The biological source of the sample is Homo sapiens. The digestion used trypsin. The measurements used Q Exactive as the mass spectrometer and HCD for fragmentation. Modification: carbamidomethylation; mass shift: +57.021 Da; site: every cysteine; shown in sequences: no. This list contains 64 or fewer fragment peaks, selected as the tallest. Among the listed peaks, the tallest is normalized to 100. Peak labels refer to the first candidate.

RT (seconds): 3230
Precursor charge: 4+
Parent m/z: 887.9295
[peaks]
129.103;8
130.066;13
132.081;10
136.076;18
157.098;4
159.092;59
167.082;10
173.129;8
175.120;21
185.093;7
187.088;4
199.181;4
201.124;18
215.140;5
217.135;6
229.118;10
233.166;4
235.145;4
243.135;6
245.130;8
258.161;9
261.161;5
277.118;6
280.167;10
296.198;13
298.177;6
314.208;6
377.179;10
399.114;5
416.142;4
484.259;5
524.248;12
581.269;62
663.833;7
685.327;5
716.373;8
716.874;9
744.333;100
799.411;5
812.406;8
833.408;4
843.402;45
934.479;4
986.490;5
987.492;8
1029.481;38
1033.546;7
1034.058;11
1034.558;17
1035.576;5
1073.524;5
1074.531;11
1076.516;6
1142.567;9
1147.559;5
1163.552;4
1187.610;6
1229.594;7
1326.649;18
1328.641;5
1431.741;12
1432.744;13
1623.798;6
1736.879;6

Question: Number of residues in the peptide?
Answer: Number of residues: 32.

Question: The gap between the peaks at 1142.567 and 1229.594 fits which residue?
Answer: The residue matching the gap of 87.027 is serine (S), residue mass 87.032.

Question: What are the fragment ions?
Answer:
175.120 y1 +R
377.179 y3 +SD
524.248 y4 +F
581.269 y5 +G
744.333 y6 +Y
843.402 y7 +V
1029.481 y8 +W
1142.567 y9 +L
1229.594 y10 +S
1326.649 y11 +P
663.833 y11^2+
201.124 b2 +IS
314.208 b3 +L
833.408 b8
1623.798 b15
812.406 b15^2+
1736.879 b16 +I
1076.516 b20^2+
296.198 b3-18
173.129 a2
157.098 int. PS-28
167.082 int. PS-18
185.093 int. PS
215.140 int. TI
233.166 int. LF-28
243.135 int. IE
261.161 int. LF
277.118 int. FE
280.167 int. PSL-18
298.177 int. PSL
416.142 int. QGDD
484.259 int. PSLW
136.076 imm(Y)
159.092 imm(W)

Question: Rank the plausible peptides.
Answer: ISLFEGAN[+0.9840]FKGN[+0.9840]TIEIQGDDAPSLWVYGFSDR (probable, 90%)

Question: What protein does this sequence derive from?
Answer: Beta-crystallin B1 (CRYBB1, P53674), residues 151 to 182.